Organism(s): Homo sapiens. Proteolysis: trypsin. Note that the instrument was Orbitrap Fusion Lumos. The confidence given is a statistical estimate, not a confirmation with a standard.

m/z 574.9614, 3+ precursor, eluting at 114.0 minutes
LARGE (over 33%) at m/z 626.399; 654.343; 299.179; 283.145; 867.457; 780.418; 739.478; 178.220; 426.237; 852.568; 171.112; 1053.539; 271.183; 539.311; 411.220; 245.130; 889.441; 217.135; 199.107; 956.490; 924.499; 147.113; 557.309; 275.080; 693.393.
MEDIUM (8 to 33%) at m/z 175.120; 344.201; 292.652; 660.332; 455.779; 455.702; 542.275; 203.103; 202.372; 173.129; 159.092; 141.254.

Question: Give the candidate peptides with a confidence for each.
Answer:
1. PTGGIIDMASSTFQGIK (secure)

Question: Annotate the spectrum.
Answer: y1 = 147.113, a2 = 171.112, b2 = 199.107, b5 = 426.237, b6 = 539.311, b7 = 654.343, y6 = 693.393, y7 = 780.418, y8 = 867.457

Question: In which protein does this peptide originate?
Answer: Intermembrane lipid transfer protein VPS13A (VPS13A, Q96RL7), residues 3009 to 3025.

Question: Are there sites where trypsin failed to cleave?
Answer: No, none.

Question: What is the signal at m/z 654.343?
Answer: Peak m/z 654.343 -> b7: the first 7 residues (PTGGIID), charge 1+.